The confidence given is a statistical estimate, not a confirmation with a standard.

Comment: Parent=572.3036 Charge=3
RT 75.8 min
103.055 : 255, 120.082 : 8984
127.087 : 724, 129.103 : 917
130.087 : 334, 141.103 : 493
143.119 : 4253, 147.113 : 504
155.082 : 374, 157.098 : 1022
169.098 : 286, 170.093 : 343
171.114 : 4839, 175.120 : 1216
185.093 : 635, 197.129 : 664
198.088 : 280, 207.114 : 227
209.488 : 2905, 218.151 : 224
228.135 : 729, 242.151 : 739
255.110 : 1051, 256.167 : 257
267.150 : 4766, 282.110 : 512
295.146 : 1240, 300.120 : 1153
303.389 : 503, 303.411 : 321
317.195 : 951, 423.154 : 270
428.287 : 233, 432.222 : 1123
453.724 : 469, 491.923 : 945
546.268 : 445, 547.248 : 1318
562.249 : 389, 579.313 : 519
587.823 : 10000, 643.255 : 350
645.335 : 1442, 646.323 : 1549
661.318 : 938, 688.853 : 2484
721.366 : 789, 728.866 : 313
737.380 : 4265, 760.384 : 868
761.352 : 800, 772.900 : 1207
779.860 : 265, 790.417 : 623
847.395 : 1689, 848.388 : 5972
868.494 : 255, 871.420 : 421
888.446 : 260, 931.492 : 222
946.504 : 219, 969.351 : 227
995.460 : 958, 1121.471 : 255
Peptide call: GLAPSDPSLRPTYQGR
ID confidence: 90%
Close rivals: none in contention
Mods: none
Theoretical neutral mass: 1713.8798 Da
Error: +5.3 ppm
Observed mass: 1713.889 Da
Peak identities:
| m/z | ion |
|---|---|
| 175.120 | y1 |
| 721.366 | y6 |
| 587.823 | y10^2+ |
| 645.335 | y11^2+ |
| 688.853 | y12^2+ |
| 737.380 | y13^2+ |
| 491.923 | y13^3+ |
| 772.900 | y14^2+ |
| 171.114 | b2 |
| 242.151 | b3 |
| 579.313 | y10-17^2+ |
| 728.866 | y13-17^2+ |
| 143.119 | a2 |
| 282.110 | internal PSD-18 |
| 300.120 | internal PSD |
Likely co-fragmented peptide: FFSDVNDAAR [z=2] - b2 295.146, y3 317.195, y4 432.222, y5 546.268, y8 847.395

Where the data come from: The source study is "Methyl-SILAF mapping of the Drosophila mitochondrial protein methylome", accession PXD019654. Taxon: Drosophila melanogaster. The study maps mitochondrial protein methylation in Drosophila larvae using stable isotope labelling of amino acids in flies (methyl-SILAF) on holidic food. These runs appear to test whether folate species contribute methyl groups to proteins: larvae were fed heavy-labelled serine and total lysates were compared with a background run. Protease used: trypsin. The technique used to fragment the peptides was HCD.